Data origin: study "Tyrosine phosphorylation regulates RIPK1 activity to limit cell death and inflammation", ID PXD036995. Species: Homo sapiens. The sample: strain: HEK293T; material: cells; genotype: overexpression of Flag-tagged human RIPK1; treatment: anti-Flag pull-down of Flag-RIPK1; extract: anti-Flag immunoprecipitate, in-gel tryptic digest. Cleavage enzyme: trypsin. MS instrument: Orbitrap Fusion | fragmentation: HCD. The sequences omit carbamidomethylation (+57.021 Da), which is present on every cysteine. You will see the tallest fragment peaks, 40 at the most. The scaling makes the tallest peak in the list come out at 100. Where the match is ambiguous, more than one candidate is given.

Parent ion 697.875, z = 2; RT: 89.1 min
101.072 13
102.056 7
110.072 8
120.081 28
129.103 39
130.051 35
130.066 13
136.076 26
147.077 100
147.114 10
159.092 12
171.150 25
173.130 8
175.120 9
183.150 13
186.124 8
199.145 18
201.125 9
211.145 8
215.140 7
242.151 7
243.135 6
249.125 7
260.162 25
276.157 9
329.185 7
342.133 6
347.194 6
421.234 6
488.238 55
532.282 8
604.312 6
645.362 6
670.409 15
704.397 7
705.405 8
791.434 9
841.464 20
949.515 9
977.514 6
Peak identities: y(1) +Q 147.08, y(2) +L 260.16, y(3) +S 347.19, y(5) +WA 604.31, b(2) +VV 199.15, b(7) 791.43, b(8) +W 977.51, y(1)-17 130.05, y(2)-18 242.15, y(2)-17 243.14, y(3)-18 329.19, b(5)-18 532.28, b(6)-18 645.36, a(2) 171.15, a(8) 949.52, internal SL-28 173.13, internal SL 201.13, imm(Q) 101.07, imm(Y) 136.08, imm(W) 159.09
Potential peptides: {"VVYTSLQWASLQ": "99%"}
Modified residues: none
Calculated monoisotopic mass: 1393.7242 Da
Explained intensity: 55%
Backbone bonds with an ion: 6 of 11
Protein: tRNA-splicing endonuclease subunit Sen34 (TSEN34, Q9BSV6)
Protein positions: 299-310
Organism: Homo sapiens
Observed mass: 1393.735 Da